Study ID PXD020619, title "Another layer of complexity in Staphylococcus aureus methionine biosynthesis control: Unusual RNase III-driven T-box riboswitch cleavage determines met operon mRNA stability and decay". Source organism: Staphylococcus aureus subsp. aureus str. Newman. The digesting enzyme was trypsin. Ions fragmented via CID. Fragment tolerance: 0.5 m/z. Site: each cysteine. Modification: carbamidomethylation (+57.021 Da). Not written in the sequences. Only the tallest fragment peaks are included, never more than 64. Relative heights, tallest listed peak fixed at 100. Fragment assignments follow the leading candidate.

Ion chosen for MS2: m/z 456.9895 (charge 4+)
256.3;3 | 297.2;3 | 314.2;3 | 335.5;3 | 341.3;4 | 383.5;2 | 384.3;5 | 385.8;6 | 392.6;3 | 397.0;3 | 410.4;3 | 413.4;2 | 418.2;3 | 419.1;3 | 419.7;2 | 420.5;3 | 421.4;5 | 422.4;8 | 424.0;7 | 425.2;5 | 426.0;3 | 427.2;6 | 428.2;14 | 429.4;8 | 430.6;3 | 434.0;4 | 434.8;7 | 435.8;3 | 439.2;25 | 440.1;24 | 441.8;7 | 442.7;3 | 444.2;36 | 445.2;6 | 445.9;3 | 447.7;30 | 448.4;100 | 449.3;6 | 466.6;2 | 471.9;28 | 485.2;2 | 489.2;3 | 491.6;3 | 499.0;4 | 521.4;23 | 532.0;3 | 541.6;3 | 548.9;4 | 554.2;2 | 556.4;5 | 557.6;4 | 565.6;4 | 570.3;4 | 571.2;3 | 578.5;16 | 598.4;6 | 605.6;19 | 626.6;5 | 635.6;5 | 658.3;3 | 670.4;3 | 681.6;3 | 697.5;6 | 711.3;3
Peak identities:
670.4 y5
448.4 y7++ +KP
578.5 b10++
439.2 y7-H2O++
Best hit: EQDKNNNSKPLRPER (prob. 0.95)
Mods: none
Elemental formula: C74H125N27O27
Precursor mass error: +2.8 ppm
Share of listed intensity explained: 27%
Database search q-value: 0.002
From protein: Pyruvate oxidase (poxB, A0A0H3KIX5)
Position in protein: 350-364